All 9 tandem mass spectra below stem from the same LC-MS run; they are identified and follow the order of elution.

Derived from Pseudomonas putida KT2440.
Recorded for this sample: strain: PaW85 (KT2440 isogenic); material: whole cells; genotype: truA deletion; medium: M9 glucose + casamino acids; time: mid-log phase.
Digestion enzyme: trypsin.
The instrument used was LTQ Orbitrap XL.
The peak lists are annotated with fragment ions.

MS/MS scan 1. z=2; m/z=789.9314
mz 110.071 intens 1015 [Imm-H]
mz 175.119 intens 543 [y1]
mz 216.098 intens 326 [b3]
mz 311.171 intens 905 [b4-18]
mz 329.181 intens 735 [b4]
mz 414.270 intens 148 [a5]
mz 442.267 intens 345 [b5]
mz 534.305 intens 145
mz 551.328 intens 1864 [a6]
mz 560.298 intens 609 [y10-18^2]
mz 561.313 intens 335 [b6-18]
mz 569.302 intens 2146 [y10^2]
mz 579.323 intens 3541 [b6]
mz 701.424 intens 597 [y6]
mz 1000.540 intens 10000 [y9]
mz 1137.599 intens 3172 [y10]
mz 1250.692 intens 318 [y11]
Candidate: GASLLHPSDVAKVER (fairly confident, 90%)
Protein match: Large ribosomal subunit protein bL35 (rpmI, Q88K25)
Protein's organism: Pseudomonas putida
Measured neutral mass: 1577.848 Da

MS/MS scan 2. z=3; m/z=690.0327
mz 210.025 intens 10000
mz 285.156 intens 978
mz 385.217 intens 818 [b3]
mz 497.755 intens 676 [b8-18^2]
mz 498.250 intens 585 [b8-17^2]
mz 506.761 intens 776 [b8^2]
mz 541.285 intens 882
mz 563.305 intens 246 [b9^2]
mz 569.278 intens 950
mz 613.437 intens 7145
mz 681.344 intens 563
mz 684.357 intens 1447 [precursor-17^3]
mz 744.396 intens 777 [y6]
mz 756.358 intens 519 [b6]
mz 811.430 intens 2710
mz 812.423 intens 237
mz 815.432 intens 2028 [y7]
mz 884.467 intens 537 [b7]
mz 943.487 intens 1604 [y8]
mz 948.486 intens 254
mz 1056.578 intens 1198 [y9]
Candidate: RLDEQNKQLQAELQQAR (fairly confident, 90%)
Protein match: DUF2076 domain-containing protein (PP_4770, Q88DQ3)
Protein's organism: Pseudomonas putida
Measured neutral mass: 2067.076 Da

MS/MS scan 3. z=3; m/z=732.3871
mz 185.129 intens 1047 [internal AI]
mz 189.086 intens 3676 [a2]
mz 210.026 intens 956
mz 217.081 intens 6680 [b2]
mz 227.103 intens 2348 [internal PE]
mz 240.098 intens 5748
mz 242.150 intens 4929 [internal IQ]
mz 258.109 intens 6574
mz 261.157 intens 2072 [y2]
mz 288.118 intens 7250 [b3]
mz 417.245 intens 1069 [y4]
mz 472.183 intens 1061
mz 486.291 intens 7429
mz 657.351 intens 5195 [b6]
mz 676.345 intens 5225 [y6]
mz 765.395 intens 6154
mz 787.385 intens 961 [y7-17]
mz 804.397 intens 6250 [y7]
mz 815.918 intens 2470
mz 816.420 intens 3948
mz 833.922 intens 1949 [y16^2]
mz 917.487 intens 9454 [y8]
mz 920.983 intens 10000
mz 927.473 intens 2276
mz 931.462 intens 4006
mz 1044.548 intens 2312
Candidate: SEAIKQPAGPEGIIQMQGVNK (fairly confident, 90%)
Protein match: Amino acid ABC transporter-ATP-binding subunit (yhdZ, Q88NB2)
Protein's organism: Pseudomonas putida
Measured neutral mass: 2194.139 Da

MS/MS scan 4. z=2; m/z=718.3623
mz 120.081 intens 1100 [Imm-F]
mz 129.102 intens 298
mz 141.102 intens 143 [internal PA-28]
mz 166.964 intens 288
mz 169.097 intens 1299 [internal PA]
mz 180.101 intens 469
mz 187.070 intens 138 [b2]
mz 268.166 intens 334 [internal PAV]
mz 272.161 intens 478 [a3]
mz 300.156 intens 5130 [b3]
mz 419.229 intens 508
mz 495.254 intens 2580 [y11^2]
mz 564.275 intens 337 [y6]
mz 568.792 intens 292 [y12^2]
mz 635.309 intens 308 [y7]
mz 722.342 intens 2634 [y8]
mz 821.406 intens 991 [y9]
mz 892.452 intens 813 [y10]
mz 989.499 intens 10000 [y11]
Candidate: ADLFPAVSATGSGSR (confident, 99%)
Protein match: Probable efflux pump outer membrane protein TtgC (ttgC, Q88N32)
Protein's organism: Pseudomonas putida
Measured neutral mass: 1434.710 Da

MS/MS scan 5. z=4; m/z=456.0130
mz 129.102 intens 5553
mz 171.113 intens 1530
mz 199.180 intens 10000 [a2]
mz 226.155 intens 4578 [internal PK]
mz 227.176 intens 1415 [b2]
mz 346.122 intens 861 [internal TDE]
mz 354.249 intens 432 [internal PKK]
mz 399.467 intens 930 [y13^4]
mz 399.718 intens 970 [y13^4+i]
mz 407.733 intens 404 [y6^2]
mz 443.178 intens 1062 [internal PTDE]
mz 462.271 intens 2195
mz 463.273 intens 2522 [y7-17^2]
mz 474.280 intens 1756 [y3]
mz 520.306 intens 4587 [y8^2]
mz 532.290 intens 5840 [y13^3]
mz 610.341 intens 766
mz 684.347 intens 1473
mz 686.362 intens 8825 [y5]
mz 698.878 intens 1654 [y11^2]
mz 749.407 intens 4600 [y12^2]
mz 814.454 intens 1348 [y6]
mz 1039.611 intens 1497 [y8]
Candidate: IIPTDELPKKPDWIR (confident, 99%)
Protein match: Lipoyl synthase (lipA, Q88DM5)
Protein's organism: Pseudomonas putida
Measured neutral mass: 1820.023 Da

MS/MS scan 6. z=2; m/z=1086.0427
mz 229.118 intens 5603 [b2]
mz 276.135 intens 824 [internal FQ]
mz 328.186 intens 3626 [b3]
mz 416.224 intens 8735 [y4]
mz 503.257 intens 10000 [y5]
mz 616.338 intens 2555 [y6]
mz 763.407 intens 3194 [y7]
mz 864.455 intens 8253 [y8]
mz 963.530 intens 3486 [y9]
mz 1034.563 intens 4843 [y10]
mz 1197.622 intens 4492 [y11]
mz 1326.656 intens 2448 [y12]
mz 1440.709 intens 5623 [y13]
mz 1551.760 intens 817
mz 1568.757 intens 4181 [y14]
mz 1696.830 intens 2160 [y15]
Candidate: VEVFQQNEYAVTFLSPSGR (confident, 99%)
Protein match: Uncharacterized protein (PP_5517, A0A140FW72)
Protein's organism: Pseudomonas putida
Measured neutral mass: 2170.071 Da

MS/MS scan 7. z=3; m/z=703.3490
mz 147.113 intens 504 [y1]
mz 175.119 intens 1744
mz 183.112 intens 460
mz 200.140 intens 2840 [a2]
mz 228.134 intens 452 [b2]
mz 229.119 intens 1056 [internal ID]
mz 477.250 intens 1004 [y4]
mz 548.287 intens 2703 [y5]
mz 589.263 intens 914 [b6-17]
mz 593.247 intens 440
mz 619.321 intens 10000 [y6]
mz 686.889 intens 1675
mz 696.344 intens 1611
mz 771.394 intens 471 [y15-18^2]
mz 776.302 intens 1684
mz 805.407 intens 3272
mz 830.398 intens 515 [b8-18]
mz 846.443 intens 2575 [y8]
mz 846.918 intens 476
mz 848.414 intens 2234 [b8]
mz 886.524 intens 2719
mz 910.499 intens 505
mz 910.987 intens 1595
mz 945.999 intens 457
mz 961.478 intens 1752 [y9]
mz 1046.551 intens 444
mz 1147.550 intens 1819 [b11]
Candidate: QVTGYGLEIDADNIAAC[Carbamidomethyl]VAK (fairly confident, 90%)
Protein match: Methionine biosynthesis protein MetW (metW, Q88CT2)
Protein's organism: Pseudomonas putida
Measured neutral mass: 2107.025 Da

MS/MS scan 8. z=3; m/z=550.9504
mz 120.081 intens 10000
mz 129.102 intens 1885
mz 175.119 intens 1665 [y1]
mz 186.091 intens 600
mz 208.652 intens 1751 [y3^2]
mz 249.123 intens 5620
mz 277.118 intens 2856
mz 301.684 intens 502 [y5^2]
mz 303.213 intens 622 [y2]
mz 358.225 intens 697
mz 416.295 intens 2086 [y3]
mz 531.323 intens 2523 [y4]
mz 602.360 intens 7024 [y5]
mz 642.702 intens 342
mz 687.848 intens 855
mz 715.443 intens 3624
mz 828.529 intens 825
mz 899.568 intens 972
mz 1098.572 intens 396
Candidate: AQYAC[Carbamidomethyl]WLGVADLKR (fairly confident, 90%)
Protein match: RecBCD enzyme subunit RecB (recB, A0A6S5TK21)
Protein's organism: Pseudomonas putida
Measured neutral mass: 1649.829 Da

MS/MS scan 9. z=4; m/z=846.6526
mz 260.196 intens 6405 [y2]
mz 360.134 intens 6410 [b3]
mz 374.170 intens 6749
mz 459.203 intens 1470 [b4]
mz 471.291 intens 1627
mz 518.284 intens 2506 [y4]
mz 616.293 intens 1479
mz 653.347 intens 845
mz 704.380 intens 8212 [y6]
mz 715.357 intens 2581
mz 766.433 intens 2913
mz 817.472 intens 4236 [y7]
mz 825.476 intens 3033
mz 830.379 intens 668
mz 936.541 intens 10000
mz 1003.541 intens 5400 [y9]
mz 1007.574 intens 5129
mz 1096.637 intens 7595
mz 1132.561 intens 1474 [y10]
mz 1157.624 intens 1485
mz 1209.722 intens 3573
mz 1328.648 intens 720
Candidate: NNMVEAAAEATEELMNKYLEEGELSVEEIK (fairly confident, 90%)
Protein match: Elongation factor G 1 (fusA, Q88QN8)
Protein's organism: Pseudomonas putida
Measured neutral mass: 3382.581 Da